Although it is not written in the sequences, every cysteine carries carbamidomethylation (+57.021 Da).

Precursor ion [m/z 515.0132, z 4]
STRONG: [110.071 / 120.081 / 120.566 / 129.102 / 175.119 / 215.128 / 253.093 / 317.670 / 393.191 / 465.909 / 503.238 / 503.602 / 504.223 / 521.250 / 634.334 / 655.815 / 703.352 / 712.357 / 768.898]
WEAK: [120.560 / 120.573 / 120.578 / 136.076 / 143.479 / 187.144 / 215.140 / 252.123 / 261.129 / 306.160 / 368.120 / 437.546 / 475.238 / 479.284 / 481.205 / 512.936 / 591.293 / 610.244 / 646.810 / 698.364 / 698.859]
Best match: HDDLEKKLSDELLQSMR - 99%
Mass error: -1.1 ppm
Intensity explained: 76%
Observed mass: 2056.024 Da
Ion assignments: 110.071 -> imm. H, 175.119 -> y1, 252.123 -> y4-H2O(2+), 253.093 -> b2, 261.129 -> y4(2+), 306.160 -> y2, 317.670 -> y5(2+), 368.120 -> b3, 393.191 -> y3, 437.546 -> b11(3+), 475.238 -> b12(3+), 481.205 -> b4, 503.238 -> y4-H2O, 504.223 -> y4-NH3, 512.936 -> b13(3+), 521.250 -> y4, 591.293 -> b10(2+), 610.244 -> b5, 634.334 -> y5, 646.810 -> b11-H2O(2+), 655.815 -> b11(2+), 703.352 -> b12-H2O(2+), 712.357 -> b12(2+), 768.898 -> b13(2+)

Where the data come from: The sample originates from Caenorhabditis elegans. Experimental condition: treatment: BS3 cross-linking; dose: 0.5 mM BS3; extract: in-gel trypsin digest of cross-linked bands. Digestion of the proteins employed trypsin. The instrument used was Orbitrap Ascend.